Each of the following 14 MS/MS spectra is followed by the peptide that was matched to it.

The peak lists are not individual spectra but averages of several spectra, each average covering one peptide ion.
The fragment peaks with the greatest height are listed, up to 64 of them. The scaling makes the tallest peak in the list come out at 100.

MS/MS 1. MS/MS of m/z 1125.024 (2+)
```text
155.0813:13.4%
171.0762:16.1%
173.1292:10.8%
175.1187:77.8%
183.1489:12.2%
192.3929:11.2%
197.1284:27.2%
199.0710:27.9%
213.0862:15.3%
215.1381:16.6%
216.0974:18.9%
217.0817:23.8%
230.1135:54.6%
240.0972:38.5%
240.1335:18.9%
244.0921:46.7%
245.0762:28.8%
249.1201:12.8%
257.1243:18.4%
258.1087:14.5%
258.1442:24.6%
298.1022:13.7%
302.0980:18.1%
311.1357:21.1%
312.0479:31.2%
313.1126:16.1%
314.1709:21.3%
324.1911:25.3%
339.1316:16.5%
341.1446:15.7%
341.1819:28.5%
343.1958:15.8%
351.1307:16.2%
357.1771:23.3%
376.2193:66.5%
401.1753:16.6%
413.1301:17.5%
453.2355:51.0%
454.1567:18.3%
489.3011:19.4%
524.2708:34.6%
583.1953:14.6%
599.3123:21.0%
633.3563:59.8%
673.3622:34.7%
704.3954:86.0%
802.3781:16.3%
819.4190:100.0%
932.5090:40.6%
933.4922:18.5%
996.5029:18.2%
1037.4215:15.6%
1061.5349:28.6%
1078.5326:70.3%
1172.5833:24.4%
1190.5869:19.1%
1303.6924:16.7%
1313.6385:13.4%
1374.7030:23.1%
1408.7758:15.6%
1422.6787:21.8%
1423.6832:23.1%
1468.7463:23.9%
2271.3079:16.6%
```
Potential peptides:
1) N(+0.98)EGSTEQQALEELN(+0.98)AGSLTQK | secure
Residues the ladder does not order: N1-E2, S4-Q8, A9-L10, G16-S17, T19-K21
Assigned peaks:
376.2193 → y3 +TQK
489.3011 → y4 +L
633.3563 → y6 +GS
704.3954 → y7 +A
819.4190 → y8 +N(+0.98)
932.5090 → y9 +L
1061.5349 → y10 +E
1190.5869 → y11 +E
1374.7030 → y13 +AL
245.0762 → b2 +N(+0.98)E
302.0980 → b3 +G
258.1442 → y2-NH3
1172.5833 → y11-H2O
217.0817 → a2
216.0974 → int(AGS)
244.0921 → int(N(+0.98)AG)
314.1709 → int(ALE)
343.1958 → int(LTQ)
357.1771 → int(LN(+0.98)AG)

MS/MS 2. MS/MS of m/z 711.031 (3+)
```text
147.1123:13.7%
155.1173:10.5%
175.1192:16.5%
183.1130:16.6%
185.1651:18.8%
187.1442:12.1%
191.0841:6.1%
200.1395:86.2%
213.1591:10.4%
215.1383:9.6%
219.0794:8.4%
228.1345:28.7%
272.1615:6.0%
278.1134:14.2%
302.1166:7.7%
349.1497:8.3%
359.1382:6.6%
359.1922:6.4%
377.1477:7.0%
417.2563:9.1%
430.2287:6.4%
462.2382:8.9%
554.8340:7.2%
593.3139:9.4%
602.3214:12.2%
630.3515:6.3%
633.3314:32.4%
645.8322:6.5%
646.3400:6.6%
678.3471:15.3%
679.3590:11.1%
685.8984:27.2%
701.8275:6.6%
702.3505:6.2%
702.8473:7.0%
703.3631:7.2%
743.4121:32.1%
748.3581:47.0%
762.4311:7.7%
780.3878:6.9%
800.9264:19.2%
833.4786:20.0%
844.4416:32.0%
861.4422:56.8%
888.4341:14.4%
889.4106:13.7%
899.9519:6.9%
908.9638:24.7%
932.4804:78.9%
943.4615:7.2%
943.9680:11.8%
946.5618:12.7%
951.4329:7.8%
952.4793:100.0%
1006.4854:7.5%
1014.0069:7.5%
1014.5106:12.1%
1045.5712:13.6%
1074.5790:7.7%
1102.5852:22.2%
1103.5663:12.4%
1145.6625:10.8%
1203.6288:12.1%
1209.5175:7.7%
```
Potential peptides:
1) NLSESN(+0.98)DYVPRPASRPVTK | probable
Residues the ladder does not order: N1-L2, Y8-V9, P10-T18
Assigned peaks:
147.1123 → y1 +K
554.8340 → y10^2
685.8984 → y12^2 +YV
743.4121 → y13^2 +D
800.9264 → y14^2 +N(+0.98)
844.4416 → y15^2 +S
908.9638 → y16^2 +E
952.4793 → y17^2 +S
228.1345 → b2 +NL
899.9519 → y16-H2O^2
943.9680 → y17-NH3^2
200.1395 → a2

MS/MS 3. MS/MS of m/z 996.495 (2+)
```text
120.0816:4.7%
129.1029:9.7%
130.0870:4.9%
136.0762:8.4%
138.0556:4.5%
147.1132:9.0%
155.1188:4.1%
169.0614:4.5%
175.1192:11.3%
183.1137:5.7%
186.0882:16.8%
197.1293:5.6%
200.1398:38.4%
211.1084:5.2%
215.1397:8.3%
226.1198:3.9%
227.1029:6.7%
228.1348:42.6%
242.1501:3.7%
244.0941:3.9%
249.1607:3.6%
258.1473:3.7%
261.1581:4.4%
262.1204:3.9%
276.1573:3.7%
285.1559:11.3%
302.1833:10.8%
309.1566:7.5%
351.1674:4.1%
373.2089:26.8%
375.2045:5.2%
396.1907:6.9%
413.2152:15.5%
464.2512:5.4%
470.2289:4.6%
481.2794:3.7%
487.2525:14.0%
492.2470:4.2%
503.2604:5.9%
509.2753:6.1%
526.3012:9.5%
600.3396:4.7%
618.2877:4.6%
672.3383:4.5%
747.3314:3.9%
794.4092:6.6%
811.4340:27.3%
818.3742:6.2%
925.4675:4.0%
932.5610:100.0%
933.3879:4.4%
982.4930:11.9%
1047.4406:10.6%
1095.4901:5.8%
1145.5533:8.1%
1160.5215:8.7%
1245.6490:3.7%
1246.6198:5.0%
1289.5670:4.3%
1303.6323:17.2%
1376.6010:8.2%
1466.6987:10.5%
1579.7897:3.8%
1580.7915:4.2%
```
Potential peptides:
1) NLGQLYGTYGNPNLNPEK | secure
Residues the ladder does not order: N1-L2, P12-N13
Assigned peaks:
147.1132 → y1 +K
276.1573 → y2 +E
373.2089 → y3 +P
487.2525 → y4 +N
600.3396 → y5 +L
811.4340 → y7 +PN
925.4675 → y8 +N
982.4930 → y9 +G
1145.5533 → y10 +Y
1246.6198 → y11 +T
1303.6323 → y12 +G
1466.6987 → y13 +Y
1579.7897 → y14 +L
228.1348 → b2 +NL
285.1559 → b3 +G
413.2152 → b4 +Q
526.3012 → b5 +L
129.1029 → y1-H2O
130.0870 → y1-NH3
258.1473 → y2-H2O
470.2289 → y4-NH3
794.4092 → y7-NH3
211.1084 → b2-NH3
396.1907 → b4-NH3
509.2753 → b5-NH3
672.3383 → b6-NH3
200.1398 → a2
186.0882 → int(GQ)
227.1029 → int(PE)
242.1501 → int(QL)
136.0762 → Y immonium
1580.7915 → y14 13C

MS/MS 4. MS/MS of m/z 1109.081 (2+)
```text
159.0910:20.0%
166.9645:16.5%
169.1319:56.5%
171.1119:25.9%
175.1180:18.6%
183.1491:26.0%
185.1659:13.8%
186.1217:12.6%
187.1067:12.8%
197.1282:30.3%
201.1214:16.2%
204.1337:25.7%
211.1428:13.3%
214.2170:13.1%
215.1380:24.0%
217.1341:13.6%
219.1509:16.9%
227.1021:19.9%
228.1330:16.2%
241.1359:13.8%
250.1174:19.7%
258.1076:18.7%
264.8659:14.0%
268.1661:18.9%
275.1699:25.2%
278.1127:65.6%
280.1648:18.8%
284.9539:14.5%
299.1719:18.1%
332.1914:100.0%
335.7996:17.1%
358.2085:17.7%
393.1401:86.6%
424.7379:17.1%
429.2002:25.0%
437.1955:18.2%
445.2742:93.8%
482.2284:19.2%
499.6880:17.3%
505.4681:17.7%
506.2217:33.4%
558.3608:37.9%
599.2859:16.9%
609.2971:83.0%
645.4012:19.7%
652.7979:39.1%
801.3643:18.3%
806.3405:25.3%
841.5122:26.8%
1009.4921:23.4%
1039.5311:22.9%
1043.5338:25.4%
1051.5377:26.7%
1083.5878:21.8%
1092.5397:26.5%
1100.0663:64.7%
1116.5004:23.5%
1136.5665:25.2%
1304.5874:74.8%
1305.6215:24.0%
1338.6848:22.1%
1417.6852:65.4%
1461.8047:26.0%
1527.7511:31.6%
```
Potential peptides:
1) NYDIYHN(+0.98)ALAELIQLLGAGK | probable
2) NYDIYHNALAELIQ(+0.98)LLGAGK | outside chance
Residues the ladder does not order: N1-Y2, Y5-H6, N7-Q14, G19-K20
Assigned peaks (best match):
204.1337 → y2 +GK
275.1699 → y3 +A
332.1914 → y4 +G
445.2742 → y5 +L
558.3608 → y6 +L
278.1127 → b2 +NY
393.1401 → b3 +D
506.2217 → b4 +I
806.3405 → b6 +YH
186.1217 → y2-H2O
187.1067 → y2-NH3
1043.5338 → y19-NH3^2
250.1174 → a2
1100.0663 → p-H2O^2
299.1719 → int(LGAG)

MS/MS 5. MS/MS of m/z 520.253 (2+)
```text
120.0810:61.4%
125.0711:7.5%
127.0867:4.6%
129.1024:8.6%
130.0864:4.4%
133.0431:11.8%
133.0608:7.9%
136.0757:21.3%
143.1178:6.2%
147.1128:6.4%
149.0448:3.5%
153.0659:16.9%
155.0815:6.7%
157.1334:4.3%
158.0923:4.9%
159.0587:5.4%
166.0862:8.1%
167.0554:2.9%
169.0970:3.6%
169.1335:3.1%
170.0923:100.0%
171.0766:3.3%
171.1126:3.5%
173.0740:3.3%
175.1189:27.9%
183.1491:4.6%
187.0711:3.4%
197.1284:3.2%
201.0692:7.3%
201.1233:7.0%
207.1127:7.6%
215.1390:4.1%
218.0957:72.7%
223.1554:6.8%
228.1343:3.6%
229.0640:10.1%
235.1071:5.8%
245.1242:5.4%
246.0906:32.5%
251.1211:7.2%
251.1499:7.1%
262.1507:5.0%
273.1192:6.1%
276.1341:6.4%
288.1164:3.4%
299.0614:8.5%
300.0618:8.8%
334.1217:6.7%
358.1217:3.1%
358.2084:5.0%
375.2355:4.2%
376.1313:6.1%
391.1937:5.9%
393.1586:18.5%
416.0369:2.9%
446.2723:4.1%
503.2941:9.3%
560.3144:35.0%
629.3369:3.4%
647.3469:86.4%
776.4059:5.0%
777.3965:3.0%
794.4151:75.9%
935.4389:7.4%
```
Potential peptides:
1) NMFSGGALSR | secure
Residues the ladder does not order: N1-M2
Assigned peaks:
175.1189 → y1 +R
262.1507 → y2 +S
375.2355 → y3 +L
446.2723 → y4 +A
503.2941 → y5 +G
560.3144 → y6 +G
647.3469 → y7 +S
794.4151 → y8 +F
246.0906 → b2 +NM
393.1586 → b3 +F
158.0923 → y1-NH3
245.1242 → y2-NH3
358.2084 → y3-NH3
629.3369 → y7-H2O
776.4059 → y8-H2O
229.0640 → b2-NH3
376.1313 → b3-NH3
218.0957 → a2
201.1233 → int(LS)
207.1127 → int(FS-CO)
235.1071 → int(FS)
273.1192 → int(SGGA)
120.0810 → F immonium
777.3965 → y8-H2O 13C

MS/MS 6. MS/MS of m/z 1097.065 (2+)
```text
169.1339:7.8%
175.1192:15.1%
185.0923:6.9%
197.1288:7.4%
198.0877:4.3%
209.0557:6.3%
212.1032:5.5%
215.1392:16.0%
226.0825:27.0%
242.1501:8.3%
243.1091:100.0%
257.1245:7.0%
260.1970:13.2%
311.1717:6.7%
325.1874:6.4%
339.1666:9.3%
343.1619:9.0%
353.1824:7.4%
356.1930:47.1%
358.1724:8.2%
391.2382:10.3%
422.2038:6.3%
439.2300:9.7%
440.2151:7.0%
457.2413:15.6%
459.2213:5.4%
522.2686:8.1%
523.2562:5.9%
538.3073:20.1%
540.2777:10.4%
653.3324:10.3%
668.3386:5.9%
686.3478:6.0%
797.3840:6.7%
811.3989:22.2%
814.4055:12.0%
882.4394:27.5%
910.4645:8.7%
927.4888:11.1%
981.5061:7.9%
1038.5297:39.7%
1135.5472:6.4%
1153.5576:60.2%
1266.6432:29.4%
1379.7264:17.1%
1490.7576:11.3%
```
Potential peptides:
1) NQLTTQQLIN(+0.98)GVAGTDFMLK | secure
Residues the ladder does not order: N1-Q2, T5-Q6, G14-T15, L19-K20
Assigned peaks:
260.1970 → y2 +LK
391.2382 → y3 +M
538.3073 → y4 +F
653.3324 → y5 +D
811.3989 → y7 +GT
882.4394 → y8 +A
981.5061 → y9 +V
1038.5297 → y10 +G
1153.5576 → y11 +N(+0.98)
1266.6432 → y12 +I
1379.7264 → y13 +L
243.1091 → b2 +NQ
356.1930 → b3 +L
457.2413 → b4 +T
686.3478 → b6 +TQ
814.4055 → b7 +Q
927.4888 → b8 +L
1135.5472 → y11-H2O
1490.7576 → y14-NH3
226.0825 → b2-NH3
339.1666 → b3-NH3
439.2300 → b4-H2O
440.2151 → b4-NH3
540.2777 → b5-H2O
668.3386 → b6-H2O
797.3840 → b7-NH3
910.4645 → b8-NH3
197.1288 → int(LT-H2O)
215.1392 → int(LT)
242.1501 → int(QL)
257.1245 → int(QQ)
343.1619 → int(N(+0.98)GVA)
358.1724 → int(TQQ)
459.2213 → int(TTQQ)

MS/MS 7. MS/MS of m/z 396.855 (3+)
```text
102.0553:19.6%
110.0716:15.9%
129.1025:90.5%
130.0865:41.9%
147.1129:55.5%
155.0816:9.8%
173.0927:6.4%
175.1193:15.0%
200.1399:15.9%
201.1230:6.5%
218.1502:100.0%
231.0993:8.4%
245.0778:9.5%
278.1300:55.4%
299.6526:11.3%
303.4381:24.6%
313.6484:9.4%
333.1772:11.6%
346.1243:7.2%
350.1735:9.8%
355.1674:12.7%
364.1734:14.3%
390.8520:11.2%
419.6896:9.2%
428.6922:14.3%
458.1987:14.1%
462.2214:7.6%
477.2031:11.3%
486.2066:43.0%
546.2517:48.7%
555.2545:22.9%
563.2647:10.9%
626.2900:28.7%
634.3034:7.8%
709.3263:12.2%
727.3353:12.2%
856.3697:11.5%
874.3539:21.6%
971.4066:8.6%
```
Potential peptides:
1) PGREDATEDAK | secure
Residues the ladder does not order: R3-D5
Assigned peaks:
147.1129 → y1 +K
218.1502 → y2 +A
333.1772 → y3 +D
462.2214 → y4 +E
563.2647 → y5 +T
634.3034 → y6 +A
546.2517 → y10^2
155.0816 → b2 +PG
555.2545 → b5 +RED
278.1300 → b5^2
626.2900 → b6 +A
313.6484 → b6^2
727.3353 → b7 +T
364.1734 → b7^2
428.6922 → b8^2 +E
971.4066 → b9 +D
486.2066 → b9^2
129.1025 → y1-H2O
130.0865 → y1-NH3
200.1399 → y2-H2O
201.1230 → y2-NH3
709.3263 → b7-H2O
355.1674 → b7-H2O^2
419.6896 → b8-H2O^2
477.2031 → b9-H2O^2
390.8520 → p-H2O^3
173.0927 → int(AT)
231.0993 → int(TE)
245.0778 → int(ED)
346.1243 → int(TED)
458.1987 → int(GRED)
102.0553 → E immonium

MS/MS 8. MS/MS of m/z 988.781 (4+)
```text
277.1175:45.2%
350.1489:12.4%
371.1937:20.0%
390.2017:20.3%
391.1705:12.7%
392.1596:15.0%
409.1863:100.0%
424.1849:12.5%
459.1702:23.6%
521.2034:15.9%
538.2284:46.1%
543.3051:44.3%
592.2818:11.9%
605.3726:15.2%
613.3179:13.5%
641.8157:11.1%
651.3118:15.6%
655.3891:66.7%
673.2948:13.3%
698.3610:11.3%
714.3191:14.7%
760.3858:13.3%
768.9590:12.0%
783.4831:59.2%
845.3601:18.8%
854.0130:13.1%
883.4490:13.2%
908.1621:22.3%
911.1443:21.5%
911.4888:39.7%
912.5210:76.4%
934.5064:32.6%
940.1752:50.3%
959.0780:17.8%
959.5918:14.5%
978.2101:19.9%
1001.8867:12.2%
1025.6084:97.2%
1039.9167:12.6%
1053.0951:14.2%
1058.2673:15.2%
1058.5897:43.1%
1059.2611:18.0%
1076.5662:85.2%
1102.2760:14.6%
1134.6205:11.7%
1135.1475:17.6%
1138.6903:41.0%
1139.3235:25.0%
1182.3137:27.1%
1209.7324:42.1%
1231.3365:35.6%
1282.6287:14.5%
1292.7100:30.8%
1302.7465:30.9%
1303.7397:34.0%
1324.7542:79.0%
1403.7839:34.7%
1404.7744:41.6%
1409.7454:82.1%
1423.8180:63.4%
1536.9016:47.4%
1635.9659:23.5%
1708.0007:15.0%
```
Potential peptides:
1) NFFELEGIAIPHGTSAYMGPIAVLVDAIIEKIPGVNR | secure
Residues the ladder does not order: N1-F3, G7-I10, P11-H12, G13-Y17, M18-G19, P20-I21, I32-R37
Assigned peaks:
655.3891 → y6
783.4831 → y7 +K
912.5210 → y8 +E
1025.6084 → y9 +I
1138.6903 → y10 +I
1209.7324 → y11 +A
605.3726 → y11^2
1324.7542 → y12 +D
1423.8180 → y13 +V
1536.9016 → y14 +L
768.9590 → y14^2
1635.9659 → y15 +V
854.0130 → y16^2 +A
959.0780 → y18^2 +PI
1053.0951 → y20^2 +MG
1292.7100 → y25^2
1409.7454 → y27^2 +PH
940.1752 → y27^3
1058.2673 → y31^3
409.1863 → b3 +NFF
538.2284 → b4 +E
651.3118 → b5 +L
391.1705 → b3-H2O
392.1596 → b3-NH3
521.2034 → b4-NH3
277.1175 → int(FE)
371.1937 → int(EGIA)
390.2017 → int(FEL)
424.1849 → int(FFE)
959.5918 → y18^2 13C
1058.5897 → y31^3 13C

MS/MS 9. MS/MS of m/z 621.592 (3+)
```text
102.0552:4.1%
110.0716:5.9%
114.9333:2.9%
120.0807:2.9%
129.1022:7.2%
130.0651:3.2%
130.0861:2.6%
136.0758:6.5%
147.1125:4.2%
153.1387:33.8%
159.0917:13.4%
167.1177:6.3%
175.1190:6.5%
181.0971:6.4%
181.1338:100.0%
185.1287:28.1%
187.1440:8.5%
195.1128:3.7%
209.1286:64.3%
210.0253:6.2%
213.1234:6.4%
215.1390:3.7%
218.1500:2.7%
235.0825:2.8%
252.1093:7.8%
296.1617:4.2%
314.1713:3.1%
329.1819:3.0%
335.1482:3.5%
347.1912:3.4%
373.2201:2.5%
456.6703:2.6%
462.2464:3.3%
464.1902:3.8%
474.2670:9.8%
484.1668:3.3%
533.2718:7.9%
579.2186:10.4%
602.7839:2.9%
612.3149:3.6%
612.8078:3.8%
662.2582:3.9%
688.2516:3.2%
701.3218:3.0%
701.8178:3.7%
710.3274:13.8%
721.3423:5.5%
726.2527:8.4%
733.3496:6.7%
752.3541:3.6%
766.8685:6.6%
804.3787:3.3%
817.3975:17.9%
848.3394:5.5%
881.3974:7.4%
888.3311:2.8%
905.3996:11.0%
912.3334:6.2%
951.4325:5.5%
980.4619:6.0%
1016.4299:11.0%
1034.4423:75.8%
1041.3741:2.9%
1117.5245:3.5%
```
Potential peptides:
1) NHPIC(+57.02)VTEWM(+15.99)DEC(+57.02)R | probable
Residues the ladder does not order: N1-H2, P3-I4, C5-V6
Assigned peaks:
175.1190 → y1 +R
335.1482 → y2 +C(+57.02)
464.1902 → y3 +E
579.2186 → y4 +D
726.2527 → y5 +M(+15.99)
912.3334 → y6 +W
456.6703 → y6^2
1041.3741 → y7 +E
252.1093 → b2 +NH
462.2464 → b4 +PI
721.3423 → b6 +C(+57.02)V
951.4325 → b8 +TE
662.2582 → y5-CH4SO
848.3394 → y6-CH4SO
235.0825 → b2-NH3
804.3787 → b7-H2O
102.0552 → E immonium
110.0716 → H immonium
159.0917 → W immonium

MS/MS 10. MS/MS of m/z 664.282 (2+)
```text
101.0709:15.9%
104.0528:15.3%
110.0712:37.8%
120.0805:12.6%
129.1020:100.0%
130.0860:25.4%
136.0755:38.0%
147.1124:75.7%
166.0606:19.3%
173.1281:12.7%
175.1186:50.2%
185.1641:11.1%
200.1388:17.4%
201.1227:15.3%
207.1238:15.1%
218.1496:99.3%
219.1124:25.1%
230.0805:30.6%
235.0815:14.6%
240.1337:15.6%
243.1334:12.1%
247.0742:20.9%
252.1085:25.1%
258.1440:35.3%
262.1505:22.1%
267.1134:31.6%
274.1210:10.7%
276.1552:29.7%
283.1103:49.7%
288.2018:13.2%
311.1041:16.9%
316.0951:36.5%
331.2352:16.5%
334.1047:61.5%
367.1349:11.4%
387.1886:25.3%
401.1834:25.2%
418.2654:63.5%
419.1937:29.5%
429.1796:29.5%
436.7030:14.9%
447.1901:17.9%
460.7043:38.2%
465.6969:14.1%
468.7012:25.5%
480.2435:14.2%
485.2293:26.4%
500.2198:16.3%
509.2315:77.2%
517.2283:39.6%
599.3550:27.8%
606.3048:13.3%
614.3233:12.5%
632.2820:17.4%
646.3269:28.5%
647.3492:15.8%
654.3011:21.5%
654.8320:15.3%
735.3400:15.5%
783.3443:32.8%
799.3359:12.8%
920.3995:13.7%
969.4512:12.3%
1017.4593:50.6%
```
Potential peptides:
1) M(+15.99)YPHEFSGGMR | secure
Residues the ladder does not order: M1-Y2, F6-M10
Assigned peaks:
175.1186 → y1 +R
654.3011 → y6
783.3443 → y7 +E
920.3995 → y8 +H
460.7043 → y8^2
1017.4593 → y9 +P
509.2315 → y9^2
311.1041 → b2 +M(+15.99)Y
283.1103 → a2
632.2820 → p-CH4SO^2
104.0528 → M immonium
110.0712 → H immonium
120.0805 → F immonium
136.0755 → Y immonium

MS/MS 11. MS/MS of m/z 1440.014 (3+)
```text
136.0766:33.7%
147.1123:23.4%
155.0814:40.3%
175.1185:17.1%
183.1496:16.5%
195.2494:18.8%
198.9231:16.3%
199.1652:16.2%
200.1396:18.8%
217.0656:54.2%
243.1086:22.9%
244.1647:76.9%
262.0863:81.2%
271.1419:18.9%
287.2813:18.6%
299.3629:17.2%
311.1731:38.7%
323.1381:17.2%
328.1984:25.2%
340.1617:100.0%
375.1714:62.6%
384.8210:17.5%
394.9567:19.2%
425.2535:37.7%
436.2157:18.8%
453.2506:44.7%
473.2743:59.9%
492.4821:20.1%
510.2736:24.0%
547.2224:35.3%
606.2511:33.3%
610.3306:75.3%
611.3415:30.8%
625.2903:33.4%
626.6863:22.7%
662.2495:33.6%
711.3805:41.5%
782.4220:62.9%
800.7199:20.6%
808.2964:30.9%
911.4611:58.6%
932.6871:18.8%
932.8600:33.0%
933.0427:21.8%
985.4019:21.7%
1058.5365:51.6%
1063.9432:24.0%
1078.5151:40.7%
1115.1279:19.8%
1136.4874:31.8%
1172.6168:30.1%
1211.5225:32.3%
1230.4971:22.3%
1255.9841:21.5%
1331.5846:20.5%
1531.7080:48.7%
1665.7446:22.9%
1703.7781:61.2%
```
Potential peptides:
1) M(+15.99)NLN(+0.98)GDYISDALAAQVGGIGIAPGAN(+0.98)IGDEC(+57.02)ALFEATHGTAPK | probable
Residues the ladder does not order: M1-N2, N4-G5, Y7-I27, G28-D29, E30-L33, G39-A41
Assigned peaks:
147.1123 → y1 +K
244.1647 → y2 +P
473.2743 → y5 +GTA
610.3306 → y6 +H
711.3805 → y7 +T
782.4220 → y8 +A
911.4611 → y9 +E
1058.5365 → y10 +F
1531.7080 → y14
1703.7781 → y16 +GD
262.0863 → b2 +M(+15.99)N
375.1714 → b3 +L
547.2224 → b5 +N(+0.98)G
662.2495 → b6 +D
311.1731 → b3-CH4SO
808.2964 → b7-NH3
155.0814 → int(PG)
271.1419 → int(AAQ)
136.0766 → Y immonium
611.3415 → y6 13C

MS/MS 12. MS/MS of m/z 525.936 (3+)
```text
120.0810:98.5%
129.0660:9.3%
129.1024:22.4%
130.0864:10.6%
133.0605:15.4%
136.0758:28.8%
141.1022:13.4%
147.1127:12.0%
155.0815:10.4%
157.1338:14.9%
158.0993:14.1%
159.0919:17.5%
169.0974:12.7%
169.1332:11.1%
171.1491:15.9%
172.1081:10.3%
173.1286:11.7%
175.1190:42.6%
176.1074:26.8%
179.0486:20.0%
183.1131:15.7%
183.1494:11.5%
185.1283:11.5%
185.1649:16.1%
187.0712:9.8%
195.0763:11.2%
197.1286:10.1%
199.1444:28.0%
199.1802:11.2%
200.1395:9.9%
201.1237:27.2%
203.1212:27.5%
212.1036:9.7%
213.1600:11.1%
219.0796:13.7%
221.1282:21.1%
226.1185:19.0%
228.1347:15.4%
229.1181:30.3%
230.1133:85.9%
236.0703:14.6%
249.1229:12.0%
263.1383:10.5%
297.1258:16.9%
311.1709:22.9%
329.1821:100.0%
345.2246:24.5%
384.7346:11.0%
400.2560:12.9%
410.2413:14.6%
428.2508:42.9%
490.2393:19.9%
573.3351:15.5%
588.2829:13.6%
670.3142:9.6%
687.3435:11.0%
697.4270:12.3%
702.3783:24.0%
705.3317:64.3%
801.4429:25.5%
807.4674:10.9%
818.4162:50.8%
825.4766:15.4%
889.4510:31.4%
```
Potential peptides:
1) MVGVSNVAISQWER | probable
Residues the ladder does not order: M1-N6, S10-Q11, W12-E13
Assigned peaks:
175.1190 → y1 +R
490.2393 → y3 +WE
705.3317 → y5 +SQ
818.4162 → y6 +I
889.4510 → y7 +A
588.2829 → b6
687.3435 → b7 +V
670.3142 → b7-NH3
203.1212 → a2
311.1709 → int(ISQ-H2O)
329.1821 → int(ISQ)
159.0919 → W immonium

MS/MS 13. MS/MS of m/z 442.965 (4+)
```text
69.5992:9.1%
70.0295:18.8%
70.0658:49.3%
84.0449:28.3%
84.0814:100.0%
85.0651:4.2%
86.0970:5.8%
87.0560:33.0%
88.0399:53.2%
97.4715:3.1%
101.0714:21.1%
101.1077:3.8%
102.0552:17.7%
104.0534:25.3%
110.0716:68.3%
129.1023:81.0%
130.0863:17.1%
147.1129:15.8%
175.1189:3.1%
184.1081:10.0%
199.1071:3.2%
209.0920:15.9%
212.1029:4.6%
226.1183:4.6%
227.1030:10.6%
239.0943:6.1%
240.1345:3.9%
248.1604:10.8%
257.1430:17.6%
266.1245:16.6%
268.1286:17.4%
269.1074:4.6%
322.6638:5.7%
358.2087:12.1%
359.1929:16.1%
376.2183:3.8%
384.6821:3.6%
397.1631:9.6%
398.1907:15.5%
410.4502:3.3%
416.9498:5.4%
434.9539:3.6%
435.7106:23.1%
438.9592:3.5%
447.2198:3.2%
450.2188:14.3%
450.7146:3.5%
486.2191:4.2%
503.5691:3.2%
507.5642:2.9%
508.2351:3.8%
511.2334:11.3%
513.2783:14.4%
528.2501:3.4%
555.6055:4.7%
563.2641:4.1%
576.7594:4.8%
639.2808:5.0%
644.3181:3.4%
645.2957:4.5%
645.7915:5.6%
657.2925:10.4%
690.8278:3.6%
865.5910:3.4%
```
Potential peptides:
1) NKEQQRDPEMHQTK | probable
Residues the ladder does not order: N1-D7, P8-E9
Assigned peaks:
147.1129 → y1 +K
248.1604 → y2 +T
376.2183 → y3 +Q
513.2783 → y4 +H
257.1430 → y4^2
644.3181 → y5 +M
322.6638 → y5^2
435.7106 → y7^2 +PE
450.2188 → b7^2
563.2641 → b9^2 +PE
129.1023 → y1-H2O
130.0863 → y1-NH3
358.2087 → y3-H2O
359.1929 → y3-NH3
226.1183 → b2-NH3
87.0560 → a1
397.1631 → int(MHQ)
528.2501 → int(QQRD)
70.0658 → P immonium
84.0449 → E-H2O immonium
84.0814 → K-NH3 immonium
88.0399 → D immonium
101.0714 → Q immonium
101.1077 → K immonium
102.0552 → E immonium
104.0534 → M immonium
110.0716 → H immonium
450.7146 → b7^2 13C

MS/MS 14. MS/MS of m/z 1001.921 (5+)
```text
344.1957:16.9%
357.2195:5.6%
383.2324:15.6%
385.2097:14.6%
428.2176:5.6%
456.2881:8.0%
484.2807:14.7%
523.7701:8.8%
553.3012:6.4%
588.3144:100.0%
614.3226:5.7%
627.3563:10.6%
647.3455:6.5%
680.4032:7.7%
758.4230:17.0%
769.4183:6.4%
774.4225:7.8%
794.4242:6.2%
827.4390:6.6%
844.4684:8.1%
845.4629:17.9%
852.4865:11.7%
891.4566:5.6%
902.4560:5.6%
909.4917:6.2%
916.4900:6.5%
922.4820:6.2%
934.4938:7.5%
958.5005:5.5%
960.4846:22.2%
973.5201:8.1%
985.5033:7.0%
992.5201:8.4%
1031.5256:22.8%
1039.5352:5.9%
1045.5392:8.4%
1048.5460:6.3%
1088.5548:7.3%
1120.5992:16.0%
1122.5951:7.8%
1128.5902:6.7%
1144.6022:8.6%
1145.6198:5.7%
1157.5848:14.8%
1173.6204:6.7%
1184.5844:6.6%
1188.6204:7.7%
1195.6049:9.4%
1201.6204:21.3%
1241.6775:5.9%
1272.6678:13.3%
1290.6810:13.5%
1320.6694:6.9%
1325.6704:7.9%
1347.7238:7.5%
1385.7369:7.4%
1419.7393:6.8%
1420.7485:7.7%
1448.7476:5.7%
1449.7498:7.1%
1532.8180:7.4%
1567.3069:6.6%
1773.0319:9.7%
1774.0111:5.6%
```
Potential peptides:
1) N(+0.98)GVLVYFQGQFIHYPAKPVSVVDTTGAGDAFVAGLLAGLADSGIPTNTR | probable
Residues the ladder does not order: N1-L4, G9-V21, V22-T25, G26-A30, F31-L35, G43-I44, P45-R49
Assigned peaks:
588.3144 → y5
758.4230 → y7 +GI
845.4629 → y8 +S
960.4846 → y9 +D
1031.5256 → y10 +A
1144.6022 → y11 +L
1201.6204 → y12 +G
1272.6678 → y13 +A
1385.7369 → y14 +L
1122.5951 → y24^2
385.2097 → b4
484.2807 → b5 +V
647.3455 → b6 +Y
794.4242 → b7 +F
922.4820 → b8 +Q
1173.6204 → b21^2
1567.3069 → b30^2
1325.6704 → b39^3
827.4390 → y8-H2O
1184.5844 → y12-NH3
769.4183 → y16-H2O^2
973.5201 → b17-H2O^2
357.2195 → a4
456.2881 → a5
383.2324 → int(PVSV)
1145.6198 → y11 13C

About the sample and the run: Species sampled: Escherichia coli. The fragmentation method was HCD.